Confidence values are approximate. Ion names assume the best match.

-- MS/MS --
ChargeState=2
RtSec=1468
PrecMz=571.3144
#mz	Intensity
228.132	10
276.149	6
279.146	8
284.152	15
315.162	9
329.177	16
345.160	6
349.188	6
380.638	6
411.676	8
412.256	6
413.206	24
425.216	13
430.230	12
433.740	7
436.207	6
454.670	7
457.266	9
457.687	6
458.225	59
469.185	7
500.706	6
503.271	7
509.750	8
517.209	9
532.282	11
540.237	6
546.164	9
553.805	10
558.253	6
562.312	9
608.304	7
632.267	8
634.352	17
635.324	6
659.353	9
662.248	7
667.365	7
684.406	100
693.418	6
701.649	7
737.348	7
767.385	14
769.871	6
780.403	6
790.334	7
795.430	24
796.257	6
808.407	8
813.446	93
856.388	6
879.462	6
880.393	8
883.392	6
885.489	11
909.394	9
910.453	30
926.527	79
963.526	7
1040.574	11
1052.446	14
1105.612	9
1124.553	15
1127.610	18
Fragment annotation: y6 684.41; y7 +E 813.45; y8 +L 926.53; y9 +N 1040.57; b3 +TNL 329.18; b4 +E 458.23; y7-H2O 795.43; a4 430.23; parent-H2O^2+ 562.31; int NL 228.13; int PQAQ 425.22
Top candidate: TNLEIPQAQK
Estimated probability: 90%
Modifications: none
Molecular formula: C49H84N14O17
Calculated monoisotopic mass: 1140.6139 Da
Precursor error: +0.3 ppm
Bonds covered: 4 of 9
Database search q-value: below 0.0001
Observed mass: 1140.614 Da
Order not shown by the fragments: I5-K10

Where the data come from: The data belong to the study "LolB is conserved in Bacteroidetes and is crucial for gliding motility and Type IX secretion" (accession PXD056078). The sample was prepared from Flavobacterium johnsoniae. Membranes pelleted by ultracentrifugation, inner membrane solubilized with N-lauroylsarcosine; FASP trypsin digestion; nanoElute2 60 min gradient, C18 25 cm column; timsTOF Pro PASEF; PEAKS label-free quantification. Protease: trypsin. What were the spectra measured on? timsTOF Pro.